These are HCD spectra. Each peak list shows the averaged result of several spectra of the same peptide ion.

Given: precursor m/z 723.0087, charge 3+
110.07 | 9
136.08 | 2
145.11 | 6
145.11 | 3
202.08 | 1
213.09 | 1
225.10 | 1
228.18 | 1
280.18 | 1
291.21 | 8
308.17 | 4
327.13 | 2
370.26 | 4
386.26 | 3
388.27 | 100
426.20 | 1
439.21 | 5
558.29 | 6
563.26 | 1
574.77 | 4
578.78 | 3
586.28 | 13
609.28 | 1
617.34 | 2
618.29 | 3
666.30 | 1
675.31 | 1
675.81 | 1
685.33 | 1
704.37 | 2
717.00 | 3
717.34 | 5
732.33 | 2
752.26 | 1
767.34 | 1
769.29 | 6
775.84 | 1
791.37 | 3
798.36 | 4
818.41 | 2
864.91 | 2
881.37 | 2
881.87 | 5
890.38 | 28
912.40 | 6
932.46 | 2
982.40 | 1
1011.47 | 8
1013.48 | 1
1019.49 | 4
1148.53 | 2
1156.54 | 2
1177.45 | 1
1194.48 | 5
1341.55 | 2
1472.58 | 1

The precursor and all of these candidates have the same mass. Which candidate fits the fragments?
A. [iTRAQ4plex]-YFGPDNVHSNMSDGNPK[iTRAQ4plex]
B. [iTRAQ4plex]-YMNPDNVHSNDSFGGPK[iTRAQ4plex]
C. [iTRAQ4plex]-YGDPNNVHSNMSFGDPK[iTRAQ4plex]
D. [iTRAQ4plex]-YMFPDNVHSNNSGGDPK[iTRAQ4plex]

D, namely [iTRAQ4plex]-YMFPDNVHSNNSGGDPK[iTRAQ4plex]. For the b and y ions, the match counts are 5 for A, 6 for B, 4 for C and 25 for D.

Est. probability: 0.99
Matched peaks: 388.27 -> y2, 890.38 -> b15^2+, 586.28 -> b3, 110.07 -> immonium H, 291.21 -> y1, 1011.47 -> b7, 145.11 -> tag ion, 912.40 -> b6, 558.29 -> a3, 881.87 -> b15-17^2+, 439.21 -> b2, 717.34 -> prec-17^3+, 798.36 -> b5, 574.77 -> b8^2+, 1019.49 -> y9, 370.26 -> y2-18, 308.17 -> b1, 578.78 -> y10^2+, 791.37 -> y14^2+, 618.29 -> b9^2+, 717.00 -> prec-18^3+, 881.37 -> b15-18^2+, 732.33 -> b11^2+, 136.08 -> immonium Y, 932.46 -> y8, 864.91 -> y15^2+, 327.13 -> int(PDN), 704.37 -> y6, 1156.54 -> y10, 1148.53 -> b8, 818.41 -> y7, 617.34 -> y5, 675.81 -> b10^2+ isotope, 563.26 -> int(PDNVH), 775.84 -> b12^2+, 202.08 -> int(SN), 675.31 -> b10^2+, 225.10 -> int(HS), 685.33 -> y12^2+, 609.28 -> b9-18^2+, 280.18 -> a1, 666.30 -> b10-18^2+, 213.09 -> int(PD), 426.20 -> int(PDNV)